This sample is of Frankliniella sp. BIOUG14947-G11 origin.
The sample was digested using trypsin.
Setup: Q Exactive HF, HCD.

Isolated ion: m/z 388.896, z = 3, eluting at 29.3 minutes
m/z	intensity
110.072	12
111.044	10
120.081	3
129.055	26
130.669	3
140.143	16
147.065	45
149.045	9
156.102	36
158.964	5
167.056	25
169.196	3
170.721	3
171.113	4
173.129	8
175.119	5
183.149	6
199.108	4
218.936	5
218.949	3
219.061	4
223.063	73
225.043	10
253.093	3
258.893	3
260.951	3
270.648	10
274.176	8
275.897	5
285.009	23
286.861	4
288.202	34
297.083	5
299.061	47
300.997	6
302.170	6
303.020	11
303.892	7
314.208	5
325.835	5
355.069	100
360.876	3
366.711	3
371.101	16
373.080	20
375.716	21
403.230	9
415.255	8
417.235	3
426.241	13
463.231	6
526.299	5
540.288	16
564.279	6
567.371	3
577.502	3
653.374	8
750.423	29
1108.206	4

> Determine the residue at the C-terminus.
Arginine, R.

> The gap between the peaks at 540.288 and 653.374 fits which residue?
The distance between the peaks is 113.086, which fits the residue mass of leucine or isoleucine (L/I), 113.084.

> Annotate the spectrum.
175.12 y1; 288.20 y2; 403.23 y3; 540.29 y4; 270.65 y4^2; 653.37 y5; 750.42 y6; 375.72 y6^2; 426.24 y7^2; 526.30 y8^2; 314.21 b2; 415.26 b3; 366.71 y6-H2O^2; 417.24 y7-H2O^2; 463.23 int PLHD; 110.07 imm. H

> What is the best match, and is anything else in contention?
IK(+72.02)TPLHDIR (confidence 0.90)